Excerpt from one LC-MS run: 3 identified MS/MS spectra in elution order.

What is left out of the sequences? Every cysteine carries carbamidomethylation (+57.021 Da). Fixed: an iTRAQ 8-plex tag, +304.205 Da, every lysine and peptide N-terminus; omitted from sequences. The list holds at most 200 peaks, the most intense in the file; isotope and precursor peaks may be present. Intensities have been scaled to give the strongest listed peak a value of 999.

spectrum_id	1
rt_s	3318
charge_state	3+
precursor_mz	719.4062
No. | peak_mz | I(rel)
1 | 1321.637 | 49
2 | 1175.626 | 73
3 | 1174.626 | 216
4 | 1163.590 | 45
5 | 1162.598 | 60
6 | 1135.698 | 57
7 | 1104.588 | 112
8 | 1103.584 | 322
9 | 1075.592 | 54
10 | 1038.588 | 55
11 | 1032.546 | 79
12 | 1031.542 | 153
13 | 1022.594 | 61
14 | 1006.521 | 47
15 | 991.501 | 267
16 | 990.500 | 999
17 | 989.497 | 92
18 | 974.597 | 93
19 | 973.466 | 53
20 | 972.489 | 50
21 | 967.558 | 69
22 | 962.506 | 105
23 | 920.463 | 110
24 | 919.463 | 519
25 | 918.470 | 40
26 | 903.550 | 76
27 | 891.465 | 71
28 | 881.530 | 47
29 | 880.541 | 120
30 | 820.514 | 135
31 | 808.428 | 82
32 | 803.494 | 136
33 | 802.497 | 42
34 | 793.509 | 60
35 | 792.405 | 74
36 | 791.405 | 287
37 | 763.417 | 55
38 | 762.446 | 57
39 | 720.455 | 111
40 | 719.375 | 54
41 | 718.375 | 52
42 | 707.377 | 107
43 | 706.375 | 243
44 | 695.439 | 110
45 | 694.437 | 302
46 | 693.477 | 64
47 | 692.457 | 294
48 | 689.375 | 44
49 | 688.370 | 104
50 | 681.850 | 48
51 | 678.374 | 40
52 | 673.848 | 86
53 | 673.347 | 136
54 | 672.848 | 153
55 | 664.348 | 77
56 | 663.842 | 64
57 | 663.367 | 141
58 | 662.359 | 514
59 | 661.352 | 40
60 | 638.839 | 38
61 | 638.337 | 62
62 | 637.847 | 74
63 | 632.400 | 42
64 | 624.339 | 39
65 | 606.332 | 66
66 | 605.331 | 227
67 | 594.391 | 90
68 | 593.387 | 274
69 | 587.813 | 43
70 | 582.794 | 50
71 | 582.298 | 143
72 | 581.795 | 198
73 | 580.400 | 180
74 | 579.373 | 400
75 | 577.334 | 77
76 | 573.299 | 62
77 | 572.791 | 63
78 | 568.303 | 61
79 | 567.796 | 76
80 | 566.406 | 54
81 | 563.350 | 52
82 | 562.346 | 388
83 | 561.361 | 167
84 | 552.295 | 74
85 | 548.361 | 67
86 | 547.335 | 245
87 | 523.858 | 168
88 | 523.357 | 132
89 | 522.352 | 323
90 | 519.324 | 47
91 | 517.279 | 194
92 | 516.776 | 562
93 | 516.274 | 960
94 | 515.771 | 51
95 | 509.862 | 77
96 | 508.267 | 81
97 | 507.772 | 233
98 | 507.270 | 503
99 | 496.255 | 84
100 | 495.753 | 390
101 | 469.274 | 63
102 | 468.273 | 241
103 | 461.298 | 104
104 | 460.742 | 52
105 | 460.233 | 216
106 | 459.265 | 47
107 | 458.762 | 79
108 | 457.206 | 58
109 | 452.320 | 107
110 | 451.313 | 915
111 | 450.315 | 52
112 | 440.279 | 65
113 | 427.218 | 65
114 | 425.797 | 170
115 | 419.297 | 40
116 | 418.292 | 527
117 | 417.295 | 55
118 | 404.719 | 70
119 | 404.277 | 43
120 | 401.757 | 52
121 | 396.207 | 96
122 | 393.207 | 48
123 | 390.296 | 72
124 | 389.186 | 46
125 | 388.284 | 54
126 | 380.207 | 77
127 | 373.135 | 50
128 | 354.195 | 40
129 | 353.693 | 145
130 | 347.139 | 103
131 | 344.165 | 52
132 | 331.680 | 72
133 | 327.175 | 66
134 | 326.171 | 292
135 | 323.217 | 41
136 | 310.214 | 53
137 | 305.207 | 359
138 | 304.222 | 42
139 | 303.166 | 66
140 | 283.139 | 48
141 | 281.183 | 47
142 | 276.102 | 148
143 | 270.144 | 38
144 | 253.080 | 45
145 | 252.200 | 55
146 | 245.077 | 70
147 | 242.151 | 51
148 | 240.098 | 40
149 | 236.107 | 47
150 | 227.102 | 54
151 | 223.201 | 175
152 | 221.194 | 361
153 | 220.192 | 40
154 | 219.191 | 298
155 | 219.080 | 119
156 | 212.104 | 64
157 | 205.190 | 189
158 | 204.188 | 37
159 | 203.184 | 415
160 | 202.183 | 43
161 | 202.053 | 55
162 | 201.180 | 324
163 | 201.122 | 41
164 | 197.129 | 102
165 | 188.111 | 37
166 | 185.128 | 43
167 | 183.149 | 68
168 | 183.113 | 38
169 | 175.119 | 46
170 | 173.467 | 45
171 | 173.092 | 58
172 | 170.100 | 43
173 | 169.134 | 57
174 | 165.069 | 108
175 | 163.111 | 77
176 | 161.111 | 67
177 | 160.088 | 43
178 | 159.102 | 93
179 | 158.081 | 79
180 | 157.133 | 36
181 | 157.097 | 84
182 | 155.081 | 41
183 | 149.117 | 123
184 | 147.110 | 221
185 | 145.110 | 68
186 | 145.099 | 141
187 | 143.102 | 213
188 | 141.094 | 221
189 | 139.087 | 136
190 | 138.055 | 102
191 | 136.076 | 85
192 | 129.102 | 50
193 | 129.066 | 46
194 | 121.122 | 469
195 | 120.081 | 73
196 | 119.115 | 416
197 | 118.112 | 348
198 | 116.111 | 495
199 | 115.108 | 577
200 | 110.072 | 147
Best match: YHTPLDMLSVTAAK with an M+1 precursor
Estimated confidence: very strong
Could also be: none
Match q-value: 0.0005
Peak labels:
451.313 → y1
522.352 → y2
593.387 → y3
694.437 → y4
793.509 → y5
880.541 → y6
468.273 → b1
605.331 → b2
303.166 → b2 2+
706.375 → b3
353.693 → b3 2+
458.762 → b5 2+
1031.542 → b6
516.274 → b6 2+
581.795 → b7 2+
638.337 → b8 2+
681.850 → b9 2+
688.370 → b3-H2O
507.270 → b6-H2O 2+
572.791 → b7-H2O 2+
672.848 → b9-H2O 2+
808.428 → b12-H2O 2+
440.279 → a1
577.334 → a2
326.171 → PLD internal
427.218 → TPLD internal
457.206 → PLDM internal
110.072 → imm. H
136.076 → imm. Y
115.108 → tag reporter
116.111 → tag reporter
118.112 → tag reporter
119.115 → tag reporter
121.122 → tag reporter
327.175 → PLD internal M+1
354.195 → b3 2+ M+1
452.320 → y1 M+1
459.265 → b5 2+ M+1
469.274 → b1 M+1
507.772 → b6-H2O 2+ M+1
516.776 → b6 2+ M+1
517.279 → b6 2+ M+2
523.357 → y2 M+1
582.298 → b7 2+ M+1
582.794 → b7 2+ M+2
594.391 → y3 M+1
606.332 → b2 M+1
638.839 → b8 2+ M+1
673.347 → b9-H2O 2+ M+1
673.848 → b9-H2O 2+ M+2
689.375 → b3-H2O M+1
695.439 → y4 M+1
707.377 → b3 M+1
1032.546 → b6 M+1

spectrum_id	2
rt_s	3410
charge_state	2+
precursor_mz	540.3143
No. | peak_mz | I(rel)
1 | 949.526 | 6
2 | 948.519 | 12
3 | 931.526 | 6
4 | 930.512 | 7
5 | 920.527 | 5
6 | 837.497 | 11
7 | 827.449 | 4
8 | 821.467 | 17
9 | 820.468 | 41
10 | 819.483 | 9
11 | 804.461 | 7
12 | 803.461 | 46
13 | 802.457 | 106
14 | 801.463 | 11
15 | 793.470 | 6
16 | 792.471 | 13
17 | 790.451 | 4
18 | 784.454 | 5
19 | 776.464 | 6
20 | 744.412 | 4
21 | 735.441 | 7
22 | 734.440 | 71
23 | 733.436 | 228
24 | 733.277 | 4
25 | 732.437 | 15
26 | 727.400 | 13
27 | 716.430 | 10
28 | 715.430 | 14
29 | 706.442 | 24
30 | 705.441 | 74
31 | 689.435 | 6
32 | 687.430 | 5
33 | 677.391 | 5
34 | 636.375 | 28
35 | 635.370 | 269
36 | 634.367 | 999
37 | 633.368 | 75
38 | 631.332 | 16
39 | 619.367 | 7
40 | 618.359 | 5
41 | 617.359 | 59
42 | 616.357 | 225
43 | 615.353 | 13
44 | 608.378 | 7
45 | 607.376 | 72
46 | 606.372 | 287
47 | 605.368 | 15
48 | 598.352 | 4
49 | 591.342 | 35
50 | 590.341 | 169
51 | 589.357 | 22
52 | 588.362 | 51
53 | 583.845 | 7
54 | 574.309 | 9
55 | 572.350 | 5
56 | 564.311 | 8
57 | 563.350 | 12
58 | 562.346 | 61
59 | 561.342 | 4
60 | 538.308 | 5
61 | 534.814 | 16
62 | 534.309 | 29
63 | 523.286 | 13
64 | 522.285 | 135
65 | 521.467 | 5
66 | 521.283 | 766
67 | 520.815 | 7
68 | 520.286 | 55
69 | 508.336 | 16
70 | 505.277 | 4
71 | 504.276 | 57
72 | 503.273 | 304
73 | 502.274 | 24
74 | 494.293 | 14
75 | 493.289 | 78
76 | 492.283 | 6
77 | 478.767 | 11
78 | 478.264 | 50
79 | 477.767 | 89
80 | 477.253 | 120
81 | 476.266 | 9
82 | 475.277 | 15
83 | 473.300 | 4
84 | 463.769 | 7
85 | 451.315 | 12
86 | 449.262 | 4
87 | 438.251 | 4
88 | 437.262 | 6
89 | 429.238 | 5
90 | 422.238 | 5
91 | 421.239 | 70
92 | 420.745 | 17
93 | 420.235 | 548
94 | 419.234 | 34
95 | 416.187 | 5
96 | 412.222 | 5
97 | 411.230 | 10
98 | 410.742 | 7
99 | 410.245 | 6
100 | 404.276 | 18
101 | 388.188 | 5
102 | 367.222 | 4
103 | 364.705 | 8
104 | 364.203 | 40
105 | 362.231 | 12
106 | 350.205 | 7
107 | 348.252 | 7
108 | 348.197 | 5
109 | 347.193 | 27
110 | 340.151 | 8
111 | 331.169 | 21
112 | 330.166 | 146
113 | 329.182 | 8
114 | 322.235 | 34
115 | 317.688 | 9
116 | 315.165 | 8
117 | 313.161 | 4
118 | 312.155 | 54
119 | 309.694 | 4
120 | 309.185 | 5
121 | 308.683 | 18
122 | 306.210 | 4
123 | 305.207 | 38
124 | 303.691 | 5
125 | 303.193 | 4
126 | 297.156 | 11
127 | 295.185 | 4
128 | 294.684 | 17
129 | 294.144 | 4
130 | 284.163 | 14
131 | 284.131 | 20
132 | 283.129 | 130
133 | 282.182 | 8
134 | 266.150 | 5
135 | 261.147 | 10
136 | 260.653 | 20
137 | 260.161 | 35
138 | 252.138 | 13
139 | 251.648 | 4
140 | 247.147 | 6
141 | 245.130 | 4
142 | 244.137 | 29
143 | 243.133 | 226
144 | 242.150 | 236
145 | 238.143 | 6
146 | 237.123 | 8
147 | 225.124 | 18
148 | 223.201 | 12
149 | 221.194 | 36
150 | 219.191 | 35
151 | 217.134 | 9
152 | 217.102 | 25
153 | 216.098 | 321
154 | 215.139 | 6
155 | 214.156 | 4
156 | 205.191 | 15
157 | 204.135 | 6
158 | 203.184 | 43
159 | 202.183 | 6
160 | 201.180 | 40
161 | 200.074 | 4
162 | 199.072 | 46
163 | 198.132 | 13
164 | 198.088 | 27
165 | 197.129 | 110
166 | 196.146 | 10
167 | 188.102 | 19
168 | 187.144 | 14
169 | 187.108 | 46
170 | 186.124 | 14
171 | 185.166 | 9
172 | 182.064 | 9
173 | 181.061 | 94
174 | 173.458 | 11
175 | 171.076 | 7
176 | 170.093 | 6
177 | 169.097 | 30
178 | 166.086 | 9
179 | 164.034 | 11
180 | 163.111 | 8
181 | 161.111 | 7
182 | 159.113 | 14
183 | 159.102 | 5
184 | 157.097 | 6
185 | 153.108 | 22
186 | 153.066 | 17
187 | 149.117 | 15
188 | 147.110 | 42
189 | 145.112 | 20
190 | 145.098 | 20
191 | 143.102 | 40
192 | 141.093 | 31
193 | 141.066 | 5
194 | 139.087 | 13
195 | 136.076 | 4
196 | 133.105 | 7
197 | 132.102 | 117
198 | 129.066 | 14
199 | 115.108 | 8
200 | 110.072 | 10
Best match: DTLVSQL
Estimated confidence: very strong
Could also be: none
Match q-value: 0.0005
Peak labels:
132.102 → y1
260.161 → y2
347.193 → y3
420.235 → b1
521.283 → b2
634.367 → b3
733.436 → b4
820.468 → b5
948.519 → b6
242.150 → y2-H2O
243.133 → y2-NH3
329.182 → y3-H2O
330.166 → y3-NH3
429.238 → y4-NH3
503.273 → b2-H2O
616.357 → b3-H2O
715.430 → b4-H2O
802.457 → b5-H2O
930.512 → b6-H2O
493.289 → a2
606.372 → a3
705.441 → a4
792.471 → a5
920.527 → a6
159.113 → VS-CO internal
169.097 → VS-H2O internal
187.108 → VS internal
187.144 → TL-CO internal
188.102 → SQ-CO internal
197.129 → TL-H2O internal
198.088 → SQ-H2O internal
215.139 → TL internal
216.098 → SQ internal
297.156 → VSQ-H2O internal
315.165 → VSQ internal
115.108 → tag reporter
133.105 → y1 M+1
198.132 → TL-H2O internal M+1
217.102 → SQ internal M+1
244.137 → y2-NH3 M+1
331.169 → y3-NH3 M+1
348.197 → y3 M+1
421.239 → b1 M+1
494.293 → a2 M+1
504.276 → b2-H2O M+1
505.277 → b2-H2O M+2
522.285 → b2 M+1
523.286 → b2 M+2
607.376 → a3 M+1
608.378 → a3 M+2
617.359 → b3-H2O M+1
618.359 → b3-H2O M+2
635.370 → b3 M+1
636.375 → b3 M+2
706.442 → a4 M+1
716.430 → b4-H2O M+1
734.440 → b4 M+1
735.441 → b4 M+2
793.470 → a5 M+1
803.461 → b5-H2O M+1
804.461 → b5-H2O M+2
821.467 → b5 M+1
949.526 → b6 M+1

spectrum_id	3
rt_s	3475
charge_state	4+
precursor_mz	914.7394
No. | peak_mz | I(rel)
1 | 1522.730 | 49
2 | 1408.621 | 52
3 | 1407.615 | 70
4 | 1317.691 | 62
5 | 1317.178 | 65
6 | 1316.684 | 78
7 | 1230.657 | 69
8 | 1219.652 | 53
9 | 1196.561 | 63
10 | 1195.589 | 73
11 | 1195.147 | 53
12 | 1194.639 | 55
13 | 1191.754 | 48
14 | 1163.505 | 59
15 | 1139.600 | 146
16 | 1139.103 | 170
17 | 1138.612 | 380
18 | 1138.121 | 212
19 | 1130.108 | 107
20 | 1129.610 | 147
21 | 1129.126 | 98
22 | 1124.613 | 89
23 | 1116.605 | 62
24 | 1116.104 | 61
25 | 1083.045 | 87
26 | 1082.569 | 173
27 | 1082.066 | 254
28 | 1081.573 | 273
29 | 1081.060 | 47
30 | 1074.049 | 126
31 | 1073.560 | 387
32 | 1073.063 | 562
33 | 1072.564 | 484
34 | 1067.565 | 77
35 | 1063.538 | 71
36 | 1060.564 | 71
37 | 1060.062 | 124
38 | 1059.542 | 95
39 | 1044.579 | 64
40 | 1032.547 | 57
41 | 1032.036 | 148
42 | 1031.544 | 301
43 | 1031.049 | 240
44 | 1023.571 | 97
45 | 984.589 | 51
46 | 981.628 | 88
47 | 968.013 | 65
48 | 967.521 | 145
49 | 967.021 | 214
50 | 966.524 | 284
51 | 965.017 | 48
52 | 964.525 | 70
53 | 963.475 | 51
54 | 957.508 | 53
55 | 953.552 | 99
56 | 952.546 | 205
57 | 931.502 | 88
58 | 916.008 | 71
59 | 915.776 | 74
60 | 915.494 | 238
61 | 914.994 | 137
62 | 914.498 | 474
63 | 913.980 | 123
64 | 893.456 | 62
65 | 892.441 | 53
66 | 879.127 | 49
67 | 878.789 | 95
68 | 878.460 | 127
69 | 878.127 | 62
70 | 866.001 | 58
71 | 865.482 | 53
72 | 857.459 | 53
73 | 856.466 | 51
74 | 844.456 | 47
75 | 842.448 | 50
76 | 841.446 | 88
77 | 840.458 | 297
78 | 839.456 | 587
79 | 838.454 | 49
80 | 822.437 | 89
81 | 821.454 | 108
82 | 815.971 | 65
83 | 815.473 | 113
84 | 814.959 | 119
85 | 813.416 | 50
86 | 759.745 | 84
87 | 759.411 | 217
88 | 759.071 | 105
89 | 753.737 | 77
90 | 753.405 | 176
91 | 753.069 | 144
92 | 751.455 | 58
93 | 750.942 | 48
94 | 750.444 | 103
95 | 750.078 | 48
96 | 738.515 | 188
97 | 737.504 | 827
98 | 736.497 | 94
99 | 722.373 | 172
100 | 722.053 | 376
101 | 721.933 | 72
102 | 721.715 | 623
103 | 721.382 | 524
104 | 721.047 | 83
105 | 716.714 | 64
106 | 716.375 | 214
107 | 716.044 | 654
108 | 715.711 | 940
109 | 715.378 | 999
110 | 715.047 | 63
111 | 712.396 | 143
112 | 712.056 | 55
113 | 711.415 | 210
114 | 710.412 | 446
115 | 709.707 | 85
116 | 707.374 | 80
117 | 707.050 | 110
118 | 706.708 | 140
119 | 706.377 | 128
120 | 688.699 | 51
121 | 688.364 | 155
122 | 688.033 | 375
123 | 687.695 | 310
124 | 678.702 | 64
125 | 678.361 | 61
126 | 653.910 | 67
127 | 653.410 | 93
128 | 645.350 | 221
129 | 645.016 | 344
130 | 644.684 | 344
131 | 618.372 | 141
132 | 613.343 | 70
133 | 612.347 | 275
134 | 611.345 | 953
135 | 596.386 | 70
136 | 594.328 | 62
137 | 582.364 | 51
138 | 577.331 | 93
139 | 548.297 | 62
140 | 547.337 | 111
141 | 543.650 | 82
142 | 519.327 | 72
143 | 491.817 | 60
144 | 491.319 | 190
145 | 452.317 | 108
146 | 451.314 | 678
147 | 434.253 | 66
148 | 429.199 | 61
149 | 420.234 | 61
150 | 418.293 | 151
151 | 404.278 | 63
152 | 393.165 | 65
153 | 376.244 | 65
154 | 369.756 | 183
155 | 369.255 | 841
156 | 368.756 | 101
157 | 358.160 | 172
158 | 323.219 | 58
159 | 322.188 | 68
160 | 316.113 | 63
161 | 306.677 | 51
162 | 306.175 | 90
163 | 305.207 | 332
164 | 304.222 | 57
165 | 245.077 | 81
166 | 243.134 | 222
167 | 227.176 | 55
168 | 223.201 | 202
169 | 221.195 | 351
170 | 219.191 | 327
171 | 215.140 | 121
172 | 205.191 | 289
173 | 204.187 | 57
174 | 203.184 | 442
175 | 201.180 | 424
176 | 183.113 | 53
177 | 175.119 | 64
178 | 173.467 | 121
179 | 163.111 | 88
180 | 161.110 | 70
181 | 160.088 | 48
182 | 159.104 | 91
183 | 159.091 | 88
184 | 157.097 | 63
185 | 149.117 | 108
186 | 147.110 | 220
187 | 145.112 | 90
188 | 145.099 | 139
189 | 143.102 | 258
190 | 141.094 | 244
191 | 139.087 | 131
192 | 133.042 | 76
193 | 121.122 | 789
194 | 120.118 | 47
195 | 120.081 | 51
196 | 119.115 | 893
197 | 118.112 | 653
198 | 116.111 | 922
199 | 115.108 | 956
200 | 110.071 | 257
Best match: KPFPINHGETSDETLLEDAIEVCK with an M+1 precursor
Estimated confidence: very strong
Could also be: none
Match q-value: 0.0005
Peak labels:
451.314 → y1
611.345 → y2
306.175 → y2 2+
710.412 → y3
839.456 → y4
420.234 → y4 2+
952.546 → y5
1023.571 → y6
1138.612 → y7
963.475 → y14 2+
737.504 → b1
369.255 → b1 2+
981.628 → b3
491.319 → b3 2+
1191.754 → b5
596.386 → b5 2+
653.410 → b6 2+
721.933 → b7 2+
750.444 → b8 2+
814.959 → b9 2+
543.650 → b9 3+
865.482 → b10 2+
577.331 → b10 3+
966.524 → b12 2+
644.684 → b12 3+
1031.049 → b13 2+
687.695 → b13 3+
1081.573 → b14 2+
721.382 → b14 3+
1138.121 → b15 2+
759.071 → b15 3+
1194.639 → b16 2+
1316.684 → b18 2+
878.127 → b18 3+
594.328 → y2-NH3
821.454 → y4-H2O
822.437 → y4-NH3
957.508 → b12-H2O 2+
1072.564 → b14-H2O 2+
1129.126 → b15-H2O 2+
1129.610 → b15-NH3 2+
215.140 → TL internal
227.176 → LL internal
243.134 → LE internal
245.077 → DE internal
316.113 → EDA internal
358.160 → LED internal
429.199 → LEDA internal
110.071 → imm. H
133.042 → imm. C(cam)
115.108 → tag reporter
116.111 → tag reporter
118.112 → tag reporter
119.115 → tag reporter
120.118 → tag reporter
121.122 → tag reporter
306.677 → y2 2+ M+1
369.756 → b1 2+ M+1
452.317 → y1 M+1
491.817 → b3 2+ M+1
612.347 → y2 M+1
645.016 → b12 3+ M+1
645.350 → b12 3+ M+2
653.910 → b6 2+ M+1
688.033 → b13 3+ M+1
688.364 → b13 3+ M+2
688.699 → b13 3+ M+3
711.415 → y3 M+1
721.715 → b14 3+ M+1
722.053 → b14 3+ M+2
750.942 → b8 2+ M+1
759.411 → b15 3+ M+1
759.745 → b15 3+ M+2
840.458 → y4 M+1
878.460 → b18 3+ M+1
878.789 → b18 3+ M+2
879.127 → b18 3+ M+3
953.552 → y5 M+1
967.021 → b12 2+ M+1
967.521 → b12 2+ M+2
1031.544 → b13 2+ M+1
1073.063 → b14-H2O 2+ M+1
1073.560 → b14-H2O 2+ M+2
1082.066 → b14 2+ M+1
1082.569 → b14 2+ M+2
1130.108 → b15-NH3 2+ M+1
1195.147 → b16 2+ M+1
1317.178 → b18 2+ M+1
1317.691 → b18 2+ M+2

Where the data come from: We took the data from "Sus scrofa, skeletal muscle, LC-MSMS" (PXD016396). Derived from Sus scrofa domesticus. Muscle lysed in SDS/urea buffer with PMSF, reduced with TCEP, alkylated with iodoacetamide, trypsin digested, iTRAQ 8-plex labelled, pooled and fractionated; nano-LC-MS/MS on an Orbitrap instrument. Experimental condition: run type: fraction series; strain: Duroc x Landrace x Large White crossbred; material: longissimus dorsi skeletal muscle; multiplexed diets: control (1.31% lysine), lysine deficiency (0.83% lysine), lysine rescue, pooled reference; fraction: 10. Digestion protease: trypsin. Run on Orbitrap Fusion, fragmented with HCD.